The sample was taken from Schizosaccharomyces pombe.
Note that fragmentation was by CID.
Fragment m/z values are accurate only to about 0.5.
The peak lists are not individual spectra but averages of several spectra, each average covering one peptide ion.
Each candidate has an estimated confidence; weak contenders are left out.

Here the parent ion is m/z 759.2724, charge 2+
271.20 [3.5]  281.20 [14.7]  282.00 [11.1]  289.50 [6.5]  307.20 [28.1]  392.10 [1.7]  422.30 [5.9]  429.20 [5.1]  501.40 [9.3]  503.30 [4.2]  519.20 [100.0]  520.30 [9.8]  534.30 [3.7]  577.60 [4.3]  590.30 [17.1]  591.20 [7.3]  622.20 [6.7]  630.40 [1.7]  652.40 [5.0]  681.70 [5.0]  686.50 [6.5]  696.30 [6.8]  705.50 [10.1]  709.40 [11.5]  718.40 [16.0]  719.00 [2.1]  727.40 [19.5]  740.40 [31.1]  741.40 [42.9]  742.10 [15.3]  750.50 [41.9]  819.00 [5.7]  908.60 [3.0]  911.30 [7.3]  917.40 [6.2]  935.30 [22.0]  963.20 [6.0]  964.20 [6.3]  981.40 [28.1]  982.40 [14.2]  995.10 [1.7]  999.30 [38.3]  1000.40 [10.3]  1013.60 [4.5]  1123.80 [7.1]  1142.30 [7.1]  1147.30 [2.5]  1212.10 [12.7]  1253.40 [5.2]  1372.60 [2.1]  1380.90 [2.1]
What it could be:
- M(ox)TQEC(cam)M(ox)DAPDC(cam)K	90%
Modified residues: oxidation on M1, carbamidomethylation on C5, oxidation on M6 and carbamidomethylation on C11
Explained intensity: 47%
Bond coverage: 5 of 11
Protein's organism: Schizosaccharomyces pombe
Fragment ions: y2 (307.20), y3 (422.30), y4 (519.20), y5 (590.30), y6 (705.50), b8 (999.30), b7-NH3 (911.30), b8-H2O (981.40), prec-H2O++ (750.50), y4 13C (520.30), y5 13C (591.20), b8 13C (1000.40)